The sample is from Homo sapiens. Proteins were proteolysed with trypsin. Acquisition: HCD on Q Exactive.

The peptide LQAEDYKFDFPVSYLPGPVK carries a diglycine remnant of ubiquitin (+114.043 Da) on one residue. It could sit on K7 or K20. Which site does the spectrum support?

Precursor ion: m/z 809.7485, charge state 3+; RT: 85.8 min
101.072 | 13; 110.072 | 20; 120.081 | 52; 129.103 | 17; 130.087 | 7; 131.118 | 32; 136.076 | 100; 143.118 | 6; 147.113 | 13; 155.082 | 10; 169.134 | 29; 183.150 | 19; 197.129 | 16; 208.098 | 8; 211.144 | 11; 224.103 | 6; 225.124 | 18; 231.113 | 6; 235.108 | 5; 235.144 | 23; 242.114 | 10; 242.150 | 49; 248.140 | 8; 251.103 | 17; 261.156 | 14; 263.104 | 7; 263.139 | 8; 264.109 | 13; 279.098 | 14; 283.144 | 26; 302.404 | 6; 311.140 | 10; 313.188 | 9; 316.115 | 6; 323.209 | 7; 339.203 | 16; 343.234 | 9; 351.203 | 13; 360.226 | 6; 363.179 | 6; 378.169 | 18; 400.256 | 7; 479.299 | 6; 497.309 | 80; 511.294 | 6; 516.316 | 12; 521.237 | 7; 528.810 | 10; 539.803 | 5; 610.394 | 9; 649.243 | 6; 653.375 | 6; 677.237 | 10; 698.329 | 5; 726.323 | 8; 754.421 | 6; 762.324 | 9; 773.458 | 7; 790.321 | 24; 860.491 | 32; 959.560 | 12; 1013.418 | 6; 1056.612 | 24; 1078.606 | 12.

For y5 at 497.309, y8 at 860.491 and y10 at 1056.612, K7 gives a match and placement on K20 gives none. Result: site K7, LQAEDYK(gg)FDFPVSYLPGPVK.

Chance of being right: 99%
Identified fragments:
mz,ion
101.072,Imm-Q
120.081,Imm-F
129.103,y1-H2O
130.087,y1-NH3
136.076,Imm-Y
147.113,y1
155.082,PG internal
169.134,PV-CO internal
183.150,LP-CO internal
197.129,PV internal
211.144,LP internal
225.124,b2-NH3
235.108,FD-CO internal
242.150,b2
251.103,SY internal
263.104,FD internal
279.098,DY internal
313.188,b3
316.115,AED internal
343.234,y3
351.203,PGPV internal
400.256,y4
497.309,y5
521.237,DYK(gg) internal
528.810,y10^2
610.394,y6
726.323,b11-NH3^2
773.458,y7
860.491,y8
959.560,y9
1056.612,y10